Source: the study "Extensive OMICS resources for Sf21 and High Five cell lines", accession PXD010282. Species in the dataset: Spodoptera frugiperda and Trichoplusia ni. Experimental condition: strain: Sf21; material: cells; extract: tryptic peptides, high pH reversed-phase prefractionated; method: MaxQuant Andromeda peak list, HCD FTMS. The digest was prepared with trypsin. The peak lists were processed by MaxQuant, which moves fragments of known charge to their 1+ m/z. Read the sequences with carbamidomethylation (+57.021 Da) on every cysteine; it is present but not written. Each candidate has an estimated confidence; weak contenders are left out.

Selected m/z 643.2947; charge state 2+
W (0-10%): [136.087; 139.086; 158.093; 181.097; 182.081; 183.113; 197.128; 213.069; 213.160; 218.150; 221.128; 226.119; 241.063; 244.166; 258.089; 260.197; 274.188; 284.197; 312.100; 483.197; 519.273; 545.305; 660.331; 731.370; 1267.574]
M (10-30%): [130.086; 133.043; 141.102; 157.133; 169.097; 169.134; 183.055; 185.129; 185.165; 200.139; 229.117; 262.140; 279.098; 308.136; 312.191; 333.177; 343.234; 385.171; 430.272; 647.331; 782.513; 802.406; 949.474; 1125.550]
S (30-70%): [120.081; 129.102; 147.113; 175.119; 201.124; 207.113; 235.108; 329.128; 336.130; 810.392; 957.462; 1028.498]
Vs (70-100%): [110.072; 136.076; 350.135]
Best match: CPAFYQNMVR, near certain
PTMs: only the fixed ones; Chemical formula: C56H84N16O15S2; Precursor mass error: +0.4 ppm
Peak annotations: 120.081 (imm(F)); 133.043 (a1+); 136.076 (imm(Y)); 158.093 (y1-NH3+); 175.119 (y1+); 258.089 (b2+); 274.188 (y2+); 329.128 (b3+); 519.273 (y4+); 647.331 (y5+); 810.392 (y6+); 957.462 (y7+); 1028.498 (y8+); 1125.550 (y9+)